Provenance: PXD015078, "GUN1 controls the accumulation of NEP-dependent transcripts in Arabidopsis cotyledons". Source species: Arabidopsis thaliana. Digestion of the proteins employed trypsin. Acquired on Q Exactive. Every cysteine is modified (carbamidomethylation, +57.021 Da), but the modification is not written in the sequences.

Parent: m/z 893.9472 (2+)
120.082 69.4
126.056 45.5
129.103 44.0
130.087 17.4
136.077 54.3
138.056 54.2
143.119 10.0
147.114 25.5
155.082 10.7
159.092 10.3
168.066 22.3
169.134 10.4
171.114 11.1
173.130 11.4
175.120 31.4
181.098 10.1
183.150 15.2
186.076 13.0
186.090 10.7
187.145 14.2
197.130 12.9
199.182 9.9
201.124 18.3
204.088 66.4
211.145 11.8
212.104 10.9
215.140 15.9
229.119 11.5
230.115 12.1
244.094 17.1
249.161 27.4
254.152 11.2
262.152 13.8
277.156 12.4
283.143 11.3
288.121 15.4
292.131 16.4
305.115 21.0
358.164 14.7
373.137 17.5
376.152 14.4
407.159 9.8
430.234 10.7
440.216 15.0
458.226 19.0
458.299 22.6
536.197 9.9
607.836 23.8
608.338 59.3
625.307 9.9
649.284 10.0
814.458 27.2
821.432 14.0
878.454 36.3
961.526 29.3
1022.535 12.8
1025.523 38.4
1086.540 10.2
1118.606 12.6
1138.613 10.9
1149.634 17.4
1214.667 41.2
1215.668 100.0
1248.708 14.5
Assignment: IYQDEIFGPVM[Oxidation]SLMK
Assignment confidence: 0.55
Alternatives: IYQDEIFGPVMSLM[Oxidation]K 0.45
Neutral mass: 1785.880 Da
Interpreted peaks for the leading candidate: y1 147.114, y5 625.307, y7 821.432, y8 878.454, y9 1025.523, y10 1138.613, b2 277.156, b5 649.284, y1-H2O 129.103, y1-NH3 130.087, y8-CH4SO 814.458, y9-CH4SO 961.526, a2 249.161, int GPV 254.152, int DEI 358.164, int QDE 373.137, int YQD 407.159, immonium F 120.082, immonium Y 136.077